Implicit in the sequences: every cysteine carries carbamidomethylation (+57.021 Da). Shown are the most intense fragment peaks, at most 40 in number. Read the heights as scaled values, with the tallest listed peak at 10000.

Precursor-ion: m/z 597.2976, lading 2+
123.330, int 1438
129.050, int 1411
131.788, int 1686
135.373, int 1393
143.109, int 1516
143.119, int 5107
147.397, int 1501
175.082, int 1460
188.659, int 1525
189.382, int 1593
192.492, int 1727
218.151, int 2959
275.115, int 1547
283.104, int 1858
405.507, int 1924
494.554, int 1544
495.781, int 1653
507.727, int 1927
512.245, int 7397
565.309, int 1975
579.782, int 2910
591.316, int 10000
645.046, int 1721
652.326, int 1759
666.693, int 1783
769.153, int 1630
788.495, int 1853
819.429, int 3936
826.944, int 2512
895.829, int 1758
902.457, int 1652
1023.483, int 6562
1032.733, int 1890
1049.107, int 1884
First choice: GLGM(+15.99)K(+100.02)PFEAK (40%)
Measured neutral mass: 1192.581 Da
Labelled peaks: {"a2": 143.12, "y2": 218.15, "y8^2": 512.25, "y5": 591.32, "y6": 819.43, "y8": 1023.48}

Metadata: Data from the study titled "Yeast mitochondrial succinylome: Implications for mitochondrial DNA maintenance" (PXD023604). Organism: Saccharomyces cerevisiae. The sample: material: mitochondria (mitoplasts); genotype: wild type; extract: anti-succinyllysine enrichment. Enzyme used for proteolysis: trypsin. Acquisition: HCD on LTQ Orbitrap Elite.